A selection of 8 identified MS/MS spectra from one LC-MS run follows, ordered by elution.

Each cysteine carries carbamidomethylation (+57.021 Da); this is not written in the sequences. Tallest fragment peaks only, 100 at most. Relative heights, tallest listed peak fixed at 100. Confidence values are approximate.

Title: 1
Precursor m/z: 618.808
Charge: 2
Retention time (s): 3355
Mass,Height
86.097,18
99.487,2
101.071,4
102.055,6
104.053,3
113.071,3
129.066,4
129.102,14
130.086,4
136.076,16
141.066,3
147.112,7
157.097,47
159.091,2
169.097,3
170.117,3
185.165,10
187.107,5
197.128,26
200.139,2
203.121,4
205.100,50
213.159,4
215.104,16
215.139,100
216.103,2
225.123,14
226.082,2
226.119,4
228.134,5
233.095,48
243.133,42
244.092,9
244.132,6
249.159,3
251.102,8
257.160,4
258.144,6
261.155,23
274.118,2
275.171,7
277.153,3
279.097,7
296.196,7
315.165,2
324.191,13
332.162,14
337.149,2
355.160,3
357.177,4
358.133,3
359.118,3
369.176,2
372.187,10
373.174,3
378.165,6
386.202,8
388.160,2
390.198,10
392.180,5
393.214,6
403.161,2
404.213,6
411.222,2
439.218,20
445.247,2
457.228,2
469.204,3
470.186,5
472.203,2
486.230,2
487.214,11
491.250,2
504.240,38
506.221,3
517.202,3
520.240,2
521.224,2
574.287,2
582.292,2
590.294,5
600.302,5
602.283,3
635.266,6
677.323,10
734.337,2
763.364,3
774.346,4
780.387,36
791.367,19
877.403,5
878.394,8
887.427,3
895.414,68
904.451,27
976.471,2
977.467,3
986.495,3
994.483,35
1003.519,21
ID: ELVDYLNENK [0.99]
What each peak is:
y1	147.112
y2	261.155
y3	390.198
y4	504.240
y6	780.387
y7	895.414
y8	994.483
b2	243.133
b4	457.228
y1-H2O	129.102
y1-NH3	130.086
y3-H2O	372.187
y3-NH3	373.174
y4-H2O	486.230
y4-NH3	487.214
y5-NH3	600.302
y6-NH3	763.364
y7-H2O	877.403
y7-NH3	878.394
b2-H2O	225.123
b3-H2O	324.191
b4-H2O	439.218
b5-H2O	602.283
a1	102.055
a2	215.139
internal LV-CO	185.165
internal VD-CO	187.107
internal LN-CO	200.139
internal LV	213.159
internal VD	215.104
internal NE-H2O	226.082
internal LN	228.134
internal NE	244.092
internal YL-CO	249.159
internal DY-CO	251.102
internal YL	277.153
internal DY	279.097
internal LNE	357.177
internal NEN	358.133
internal VDY	378.165
internal DYL	392.180
internal LVDY	491.250
internal DYLN	506.221
internal YLNE	520.240
imm. L/I	86.097
imm. Y	136.076

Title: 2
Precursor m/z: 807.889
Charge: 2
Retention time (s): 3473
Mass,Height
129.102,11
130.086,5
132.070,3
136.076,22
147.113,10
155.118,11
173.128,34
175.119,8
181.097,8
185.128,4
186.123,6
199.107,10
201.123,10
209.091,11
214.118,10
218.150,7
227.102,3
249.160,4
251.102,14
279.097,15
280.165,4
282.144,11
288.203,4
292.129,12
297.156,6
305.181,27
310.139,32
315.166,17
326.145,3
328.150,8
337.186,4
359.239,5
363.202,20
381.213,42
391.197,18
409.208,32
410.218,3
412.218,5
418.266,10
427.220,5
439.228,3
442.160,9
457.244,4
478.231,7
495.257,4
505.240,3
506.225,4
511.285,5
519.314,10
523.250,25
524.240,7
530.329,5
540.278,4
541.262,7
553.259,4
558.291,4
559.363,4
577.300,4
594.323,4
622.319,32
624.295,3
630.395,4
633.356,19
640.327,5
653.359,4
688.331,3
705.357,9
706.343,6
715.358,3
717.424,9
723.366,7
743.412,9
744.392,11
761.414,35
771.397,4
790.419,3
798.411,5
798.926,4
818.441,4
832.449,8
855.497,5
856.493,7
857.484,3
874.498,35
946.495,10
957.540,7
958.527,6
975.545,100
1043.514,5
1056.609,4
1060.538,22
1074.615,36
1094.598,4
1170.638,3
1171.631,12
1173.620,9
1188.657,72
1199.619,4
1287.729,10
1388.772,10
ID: DYYLNNDSATVAIR [0.90]
What each peak is:
y1	175.119
y2	288.203
y3	359.239
y6	630.395
y7	717.424
y8	832.449
y9	946.495
y10	1060.538
y11	1173.620
b2	279.097
b3	442.160
y10-NH3	1043.514
a2	251.102
imm. Y	136.076
Looks chimeric with: EPTVNVTIQNTISAK, 2+, precursor 807.94. Ions: y1 147.113, y2 218.150, b2 227.102, y3 305.181, b3 328.150, y4 418.266, b4 427.220, y5 519.314, b5 541.262, y6 633.356, b6 640.327, y7 761.414, y8 874.498, y9 975.545, y10 1074.615, y11 1188.657, y12 1287.729, y13 1388.772

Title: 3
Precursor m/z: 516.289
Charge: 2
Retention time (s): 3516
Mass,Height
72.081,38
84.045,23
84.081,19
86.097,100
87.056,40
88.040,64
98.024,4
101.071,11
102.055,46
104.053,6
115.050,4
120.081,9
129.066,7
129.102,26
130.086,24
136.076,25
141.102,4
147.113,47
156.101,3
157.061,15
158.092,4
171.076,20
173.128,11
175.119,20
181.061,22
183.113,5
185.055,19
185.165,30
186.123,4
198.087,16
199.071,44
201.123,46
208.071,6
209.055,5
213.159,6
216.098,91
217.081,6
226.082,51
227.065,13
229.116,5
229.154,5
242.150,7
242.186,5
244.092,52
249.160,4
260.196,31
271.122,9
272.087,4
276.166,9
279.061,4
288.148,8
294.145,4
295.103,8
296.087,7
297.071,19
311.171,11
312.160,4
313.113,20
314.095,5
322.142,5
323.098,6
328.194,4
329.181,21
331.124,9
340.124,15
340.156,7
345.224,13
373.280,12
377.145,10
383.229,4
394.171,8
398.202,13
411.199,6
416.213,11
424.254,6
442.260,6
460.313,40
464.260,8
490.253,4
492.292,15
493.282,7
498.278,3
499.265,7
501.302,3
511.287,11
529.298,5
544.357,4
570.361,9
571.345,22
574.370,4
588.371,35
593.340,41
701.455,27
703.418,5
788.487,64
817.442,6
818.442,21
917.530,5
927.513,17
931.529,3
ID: NESIQSLLK [0.99]
What each peak is:
y1	147.113
y2	260.196
y3	373.280
y4	460.313
y5	588.371
y6	701.455
y7	788.487
y8	917.530
b2	244.092
b3	331.124
y1-H2O	129.102
y1-NH3	130.086
y2-H2O	242.186
y5-H2O	570.361
y5-NH3	571.345
b2-H2O	226.082
b2-NH3	227.065
b3-H2O	313.113
b3-NH3	314.095
a1	87.056
a2	216.098
internal SI-CO	173.128
internal SI-H2O	183.113
internal ES-H2O	199.071
internal SI	201.123
internal ES	217.081
internal IQ	242.150
internal SIQ-H2O	311.171
internal SIQ	329.181
internal SIQS	416.213
imm. E-H2O	84.045
imm. K-NH3	84.081
imm. L/I	86.097
imm. Q	101.071
imm. E	102.055

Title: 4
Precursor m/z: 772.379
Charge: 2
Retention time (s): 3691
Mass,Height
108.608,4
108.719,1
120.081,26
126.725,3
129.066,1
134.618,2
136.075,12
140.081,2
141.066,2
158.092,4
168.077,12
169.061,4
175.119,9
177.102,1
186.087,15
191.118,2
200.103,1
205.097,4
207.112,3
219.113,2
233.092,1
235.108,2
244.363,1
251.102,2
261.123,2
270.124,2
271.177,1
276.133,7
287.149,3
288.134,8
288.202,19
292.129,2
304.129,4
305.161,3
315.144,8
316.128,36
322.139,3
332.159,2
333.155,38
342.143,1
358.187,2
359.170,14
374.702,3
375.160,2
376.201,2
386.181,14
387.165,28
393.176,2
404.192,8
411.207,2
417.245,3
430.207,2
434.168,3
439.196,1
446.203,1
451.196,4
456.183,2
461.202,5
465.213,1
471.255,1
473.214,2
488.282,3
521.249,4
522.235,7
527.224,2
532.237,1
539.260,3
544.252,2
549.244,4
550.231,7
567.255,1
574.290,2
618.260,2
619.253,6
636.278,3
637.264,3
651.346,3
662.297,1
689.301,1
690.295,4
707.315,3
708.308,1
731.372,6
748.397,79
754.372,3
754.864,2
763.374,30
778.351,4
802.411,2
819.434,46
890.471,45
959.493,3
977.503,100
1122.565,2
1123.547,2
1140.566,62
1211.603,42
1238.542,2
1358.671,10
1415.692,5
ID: QGFAYSAAPYAEIR [0.99]
What each peak is:
y1	175.119
y2	288.202
y3	417.245
y4	488.282
y5	651.346
y6	748.397
y7	819.434
y8	890.471
y9	977.503
y10	1140.566
y11	1211.603
y12	1358.671
y13	1415.692
b2	186.087
b3	333.155
b4	404.192
b5	567.255
y2-NH3	271.177
y4-NH3	471.255
y6-NH3	731.372
y7-NH3	802.411
y9-H2O	959.493
y10-H2O	1122.565
y10-NH3	1123.547
b2-H2O	168.077
b2-NH3	169.061
b3-H2O	315.144
b3-NH3	316.128
b4-H2O	386.181
b4-NH3	387.165
b5-H2O	549.244
b5-NH3	550.231
b6-H2O	636.278
b6-NH3	637.264
b7-H2O	707.315
b8-H2O	778.351
b12-H2O	1238.542
a2	158.092
a3	305.161
a5	539.260
parent-H2O++	763.374
internal GF-CO	177.102
internal FA-CO	191.118
internal GF	205.097
internal AY-CO	207.112
internal FA	219.113
internal YS-H2O	233.092
internal AY	235.108
internal YS	251.102
internal PY	261.123
internal GFA	276.133
internal AYS-H2O	304.129
internal AYS	322.139
internal APY	332.159
internal AYSA	393.176
internal GFAY	439.196
internal PYAE	461.202
internal PYAEI	574.290
imm. F	120.081
imm. Y	136.075

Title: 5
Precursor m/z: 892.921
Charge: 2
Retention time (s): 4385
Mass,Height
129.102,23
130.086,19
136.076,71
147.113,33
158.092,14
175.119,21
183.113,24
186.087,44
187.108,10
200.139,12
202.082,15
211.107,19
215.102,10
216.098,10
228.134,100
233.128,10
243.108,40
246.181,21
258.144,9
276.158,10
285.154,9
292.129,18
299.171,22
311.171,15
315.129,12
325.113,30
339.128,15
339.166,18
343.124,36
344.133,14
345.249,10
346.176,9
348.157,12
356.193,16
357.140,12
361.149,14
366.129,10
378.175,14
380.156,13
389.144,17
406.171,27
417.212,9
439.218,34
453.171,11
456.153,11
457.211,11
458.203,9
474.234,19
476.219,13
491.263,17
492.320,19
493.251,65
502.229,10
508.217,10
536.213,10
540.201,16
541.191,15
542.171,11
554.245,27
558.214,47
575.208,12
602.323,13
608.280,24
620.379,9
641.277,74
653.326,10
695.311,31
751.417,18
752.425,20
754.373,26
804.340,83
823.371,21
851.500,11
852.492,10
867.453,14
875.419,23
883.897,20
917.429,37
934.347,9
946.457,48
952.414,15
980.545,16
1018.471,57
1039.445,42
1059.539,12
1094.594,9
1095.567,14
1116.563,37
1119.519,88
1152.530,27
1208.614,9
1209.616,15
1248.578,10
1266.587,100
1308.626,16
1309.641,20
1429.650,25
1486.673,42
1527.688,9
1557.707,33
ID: INAGYFTTLYSDYEK [0.99]
What each peak is:
y1	147.113
y2	276.158
y3	439.218
y4	554.245
y5	641.277
y6	804.340
y7	917.429
y8	1018.471
y9	1119.519
y10	1266.587
y11	1429.650
y12	1486.673
y13	1557.707
b2	228.134
b3	299.171
b4	356.193
y1-H2O	129.102
y1-NH3	130.086
y2-H2O	258.144
y10-H2O	1248.578
b2-NH3	211.107
b4-NH3	339.166
b5-NH3	502.229
a2	200.139
internal NA-CO	158.092
internal NA	186.087
internal NAG	243.108
internal AGY	292.129
internal YSD	366.129
internal NAGY	406.171
imm. Y	136.076

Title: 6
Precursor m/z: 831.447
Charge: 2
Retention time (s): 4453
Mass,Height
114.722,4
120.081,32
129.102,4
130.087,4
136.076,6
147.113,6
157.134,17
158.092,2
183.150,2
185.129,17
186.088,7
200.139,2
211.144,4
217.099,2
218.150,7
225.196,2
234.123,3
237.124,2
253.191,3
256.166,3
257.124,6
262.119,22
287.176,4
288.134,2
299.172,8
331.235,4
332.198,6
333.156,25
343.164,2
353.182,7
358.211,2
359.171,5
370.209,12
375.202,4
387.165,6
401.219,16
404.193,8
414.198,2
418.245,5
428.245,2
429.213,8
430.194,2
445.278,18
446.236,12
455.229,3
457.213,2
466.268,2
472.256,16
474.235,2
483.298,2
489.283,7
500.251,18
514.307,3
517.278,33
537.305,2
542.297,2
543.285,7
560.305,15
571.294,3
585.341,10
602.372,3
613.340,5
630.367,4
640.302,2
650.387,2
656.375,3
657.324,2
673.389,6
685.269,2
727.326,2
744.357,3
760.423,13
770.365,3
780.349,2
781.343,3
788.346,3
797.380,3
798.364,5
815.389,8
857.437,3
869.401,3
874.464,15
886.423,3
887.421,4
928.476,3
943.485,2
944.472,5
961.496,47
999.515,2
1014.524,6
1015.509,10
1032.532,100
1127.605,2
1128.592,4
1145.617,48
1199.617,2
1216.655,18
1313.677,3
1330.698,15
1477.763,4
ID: ALFNAIASNSIDNLAK [0.99]
What each peak is:
y1	147.113
y2	218.150
y3	331.235
y4	445.278
y5	560.305
y6	673.389
y7	760.423
y8	874.464
y9	961.496
y10	1032.532
y11	1145.617
y12	1216.655
y13	1330.698
y14	1477.763
b2	185.129
b3	332.198
b4	446.236
b5	517.278
b6	630.367
y1-H2O	129.102
y1-NH3	130.087
y2-H2O	200.139
y5-H2O	542.297
y8-NH3	857.437
y9-H2O	943.485
y9-NH3	944.472
y10-H2O	1014.524
y10-NH3	1015.509
y11-H2O	1127.605
y11-NH3	1128.592
y13-NH3	1313.677
b4-NH3	429.213
b5-NH3	500.251
b6-NH3	613.340
b12-H2O	1199.617
a2	157.134
a4	418.245
a5	489.283
internal NA-CO	158.092
internal NA	186.088
internal FN-CO	234.123
internal AIA	256.166
internal FN	262.119
internal NAI	299.172
internal FNA	333.156
internal IDN	343.164
internal NAIA	370.209
internal LFN	375.202
internal DNLA	414.198
internal NSID	430.194
imm. F	120.081

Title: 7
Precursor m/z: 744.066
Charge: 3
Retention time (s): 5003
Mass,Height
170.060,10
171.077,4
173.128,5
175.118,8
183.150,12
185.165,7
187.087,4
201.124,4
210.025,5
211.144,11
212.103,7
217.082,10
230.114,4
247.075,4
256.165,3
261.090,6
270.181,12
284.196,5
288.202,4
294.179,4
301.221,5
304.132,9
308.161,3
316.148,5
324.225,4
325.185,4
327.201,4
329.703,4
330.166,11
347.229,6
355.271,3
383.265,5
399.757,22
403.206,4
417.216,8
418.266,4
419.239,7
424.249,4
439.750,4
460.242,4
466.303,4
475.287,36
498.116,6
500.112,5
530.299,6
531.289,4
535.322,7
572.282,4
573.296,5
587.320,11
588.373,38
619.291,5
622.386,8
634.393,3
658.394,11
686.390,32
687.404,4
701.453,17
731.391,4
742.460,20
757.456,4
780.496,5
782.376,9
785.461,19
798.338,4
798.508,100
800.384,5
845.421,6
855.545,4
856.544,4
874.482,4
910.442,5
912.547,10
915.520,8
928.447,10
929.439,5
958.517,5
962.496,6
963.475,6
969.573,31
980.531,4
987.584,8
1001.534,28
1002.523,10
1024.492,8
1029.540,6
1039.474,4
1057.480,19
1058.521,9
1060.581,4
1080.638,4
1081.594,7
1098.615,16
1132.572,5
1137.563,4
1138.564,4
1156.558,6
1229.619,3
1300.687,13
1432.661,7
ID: VGLIM(ox)GVVTDMEGNPLIGATVK [0.99]
What each peak is:
y3	347.229
y4	418.266
y5	475.287
y6	588.373
y7	701.453
y8	798.508
y8++	399.757
y9	912.547
y10	969.573
y11	1098.615
b3	270.181
b4	383.265
b5	530.299
b6	587.320
b7	686.390
b8	785.461
b10	1001.534
b11	1132.572
y4-NH3++	201.124
y8-H2O	780.496
y11-NH3	1081.594
b5-CH4SO	466.303
a4	355.271
a7	658.394
internal PL-CO	183.150
internal PL	211.144
internal NP	212.103
internal TD	217.082
internal GAT	230.114
internal DM	247.075
internal GVV	256.165
internal ME	261.090
internal GLI	284.196
internal M(ox)GV	304.132
internal VTD	316.148
internal PLI	324.225
internal NPL	325.185
internal IM(ox)GV	417.216

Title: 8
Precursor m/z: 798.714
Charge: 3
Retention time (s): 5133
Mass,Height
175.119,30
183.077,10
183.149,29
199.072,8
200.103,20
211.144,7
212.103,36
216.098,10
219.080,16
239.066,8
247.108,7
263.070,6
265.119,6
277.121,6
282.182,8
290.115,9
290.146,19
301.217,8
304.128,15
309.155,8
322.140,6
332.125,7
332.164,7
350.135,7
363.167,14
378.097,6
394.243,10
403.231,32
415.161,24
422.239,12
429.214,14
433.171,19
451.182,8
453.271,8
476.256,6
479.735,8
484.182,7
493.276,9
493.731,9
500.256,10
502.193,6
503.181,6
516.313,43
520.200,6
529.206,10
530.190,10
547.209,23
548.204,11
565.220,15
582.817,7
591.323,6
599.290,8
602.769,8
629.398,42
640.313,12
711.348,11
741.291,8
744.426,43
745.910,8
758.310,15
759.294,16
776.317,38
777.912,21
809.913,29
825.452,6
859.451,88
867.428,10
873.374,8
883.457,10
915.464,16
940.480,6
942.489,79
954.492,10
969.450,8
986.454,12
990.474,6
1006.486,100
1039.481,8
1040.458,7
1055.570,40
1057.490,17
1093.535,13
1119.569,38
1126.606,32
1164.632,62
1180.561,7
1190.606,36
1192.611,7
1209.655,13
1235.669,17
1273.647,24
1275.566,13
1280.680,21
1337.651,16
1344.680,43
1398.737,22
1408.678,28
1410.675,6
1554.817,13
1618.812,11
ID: EGYTNPNPIAM(ox)ALM(ox)DDILLDR [0.99]
What each peak is:
y1	175.119
y2	290.146
y3	403.231
y4	516.313
y5	629.398
y6	744.426
y7	859.451
y8	1006.486
y9	1119.569
y10	1190.606
y11	1337.651
y12	1408.678
y14	1618.812
y14++	809.913
y16++	915.464
b3	350.135
b4	451.182
b5	565.220
b7	776.317
b8	873.374
b9	986.454
b10	1057.490
b12	1275.566
y8-CH4SO	942.489
y9-CH4SO	1055.570
y10-CH4SO	1126.606
y11-CH4SO	1273.647
y12-CH4SO	1344.680
y14-CH4SO	1554.817
y14-CH4SO++	777.912
y16-CH4SO++	883.457
b3-H2O	332.125
b4-H2O	433.171
b5-H2O	547.209
b5-NH3	548.204
b7-H2O	758.310
b7-NH3	759.294
b10-H2O	1039.481
b10-NH3	1040.458
a3	322.140
internal PI-CO	183.149
internal PI	211.144
internal NP	212.103
internal TN	216.098
internal AM(ox)	219.080
internal YT-H2O	247.108
internal M(ox)D	263.070
internal YT	265.119
internal PIA	282.182
internal AM(ox)A	290.115
internal PNP	309.155
internal IAM(ox)	332.164
internal M(ox)DD	378.097
internal PNPI	422.239
internal PIAM(ox)	429.214
internal PNPIA	493.276
internal PIAM(ox)A	500.256
internal PNPIAM(ox)	640.313
Looks chimeric with: AQYAPIELIASYMK, 2+, precursor 799.42. Ions: b2 200.103, b3 363.167, y5 599.290, y7 825.452, y8 954.492, y10 1164.632, y11 1235.669, y12 1398.737

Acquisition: The sample analysed here came from Segatella baroniae B14. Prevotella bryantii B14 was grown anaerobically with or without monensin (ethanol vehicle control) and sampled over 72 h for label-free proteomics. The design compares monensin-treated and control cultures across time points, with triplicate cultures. Recorded for this sample: strain: B14; material: cells; medium: M2-B. The proteins were cleaved with trypsin. Peptides were fragmented with HCD and the spectra were recorded on Q Exactive HF.